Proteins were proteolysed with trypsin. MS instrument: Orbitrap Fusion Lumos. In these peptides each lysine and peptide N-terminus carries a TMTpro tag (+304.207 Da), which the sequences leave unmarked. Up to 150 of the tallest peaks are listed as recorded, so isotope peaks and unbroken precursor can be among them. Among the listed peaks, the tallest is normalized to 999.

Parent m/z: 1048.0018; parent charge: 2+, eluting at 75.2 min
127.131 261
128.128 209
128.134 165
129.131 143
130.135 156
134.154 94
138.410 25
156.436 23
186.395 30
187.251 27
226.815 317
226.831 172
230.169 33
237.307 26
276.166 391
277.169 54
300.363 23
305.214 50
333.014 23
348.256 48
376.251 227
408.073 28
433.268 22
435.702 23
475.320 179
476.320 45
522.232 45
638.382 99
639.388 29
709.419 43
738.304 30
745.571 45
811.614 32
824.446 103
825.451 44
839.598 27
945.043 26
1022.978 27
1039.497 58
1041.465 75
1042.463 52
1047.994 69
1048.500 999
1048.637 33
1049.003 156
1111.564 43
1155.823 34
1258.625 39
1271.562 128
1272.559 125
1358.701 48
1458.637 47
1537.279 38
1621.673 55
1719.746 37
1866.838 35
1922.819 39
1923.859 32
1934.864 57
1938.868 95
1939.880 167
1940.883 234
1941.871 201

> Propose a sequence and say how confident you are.
AVYADTEGFVSEMDTR (99%)

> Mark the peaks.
[(276.166, "y_2"), (127.131, "tag reporter"), (376.251, "b_1"), (128.128, "tag reporter"), (475.320, "b_2"), (128.134, "tag reporter"), (130.135, "tag reporter"), (129.131, "tag reporter"), (1271.562, "y_11"), (1272.559, "y_11 isotope"), (824.446, "b_5"), (638.382, "b_3"), (134.154, "tag reporter"), (1041.465, "y_9"), (1047.994, "precursor²⁺"), (1039.497, "precursor-NH3²⁺"), (277.169, "y_2 isotope"), (1042.463, "y_9 isotope"), (305.214, "whole tag"), (348.256, "a_1"), (476.320, "b_2 isotope"), (522.232, "y_4"), (825.451, "b_5 isotope"), (709.419, "b_4"), (1111.564, "b_8"), (1258.625, "b_9"), (1719.746, "y_15"), (738.304, "y_6"), (639.388, "b_3 isotope")]

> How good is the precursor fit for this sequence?
Error -0.5 ppm vs. calculated m/z 1048.0023.

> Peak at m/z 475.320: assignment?
m/z 475.320 corresponds to b_2, i.e. the first 2 residues (AV), charge 1+.

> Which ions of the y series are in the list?
y2, y4, y6, y9, y11 and y15.

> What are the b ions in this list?
b1, b2, b3, b4, b5, b8 and b9.